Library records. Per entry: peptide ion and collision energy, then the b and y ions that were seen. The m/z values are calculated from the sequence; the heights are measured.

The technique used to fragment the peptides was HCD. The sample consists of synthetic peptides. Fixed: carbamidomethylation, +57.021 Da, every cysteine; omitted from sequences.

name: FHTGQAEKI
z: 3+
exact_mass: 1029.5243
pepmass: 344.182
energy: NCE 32
m_z: [132.102, 143.071, 230.642, 260.197, 285.135, 286.135, 386.175, 386.182, 389.239, 443.204, 460.277]
intensity: [81, 12, 12, 348, 1000, 147, 202, 202, 103, 114, 73]
ann: ["y1", "b2^2", "y4^2", "y2", "b2", "b5^2", "b7^2", "b3", "y3", "b4", "y4"]

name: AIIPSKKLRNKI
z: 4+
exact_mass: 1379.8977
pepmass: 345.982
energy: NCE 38
m_z: [132.102, 185.128, 260.197, 361.905, 374.240, 386.264, 450.311, 493.827, 530.341, 542.353, 643.425, 771.520, 899.615, 986.647]
intensity: [121, 125, 59, 96, 53, 63, 164, 326, 347, 277, 596, 1000, 240, 419]
ann: ["y1", "b2", "y2", "y9^3", "y3", "y6^2", "y7^2", "y8^2", "y4", "y9^2", "y5", "y6", "y7", "y8"]

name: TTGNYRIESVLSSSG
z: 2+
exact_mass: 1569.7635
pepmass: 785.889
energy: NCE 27
m_z: [163.071, 203.103, 250.103, 337.135, 374.167, 450.219, 468.233, 511.749, 549.288, 561.283, 617.825, 636.320, 661.341, 693.331, 704.857, 748.373, 806.416, 935.458, 1022.490, 1034.548, 1121.559, 1197.611, 1234.643, 1321.675, 1368.675, 1408.707]
intensity: [445, 162, 319, 275, 26, 258, 42, 184, 39, 320, 220, 52, 183, 80, 36, 15, 81, 259, 245, 35, 1000, 27, 914, 310, 78, 89]
ann: ["y2", "b2", "y3", "y4", "b4", "y5", "b8^2", "b9^2", "y6", "b10^2", "b11^2", "y7", "b12^2", "b6", "b13^2", "b14^2", "b7", "b8", "b9", "y10", "b10", "y11", "b11", "b12", "y13", "b13"]

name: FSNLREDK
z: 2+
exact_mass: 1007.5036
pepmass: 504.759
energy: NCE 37
m_z: [147.113, 235.108, 262.140, 387.709, 431.225, 547.283, 618.336, 660.367, 774.410, 861.442, 862.405]
intensity: [1000, 134, 142, 67, 259, 123, 78, 232, 542, 856, 346]
ann: ["y1", "b2", "y2", "y6^2", "y7^2", "y4", "b5", "y5", "y6", "y7", "b7"]

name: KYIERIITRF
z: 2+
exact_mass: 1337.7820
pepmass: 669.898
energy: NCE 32
m_z: [166.086, 292.166, 322.187, 403.256, 423.235, 524.319, 534.292, 536.319, 587.359, 605.851, 649.403, 690.393, 916.561, 1017.609]
intensity: [753, 270, 183, 686, 155, 124, 156, 293, 1000, 259, 377, 291, 166, 126]
ann: ["y1", "b2", "y2", "y6^2", "y3", "y8^2", "b4", "y4", "b9^2", "y9^2", "y5", "b5", "b7", "b8"]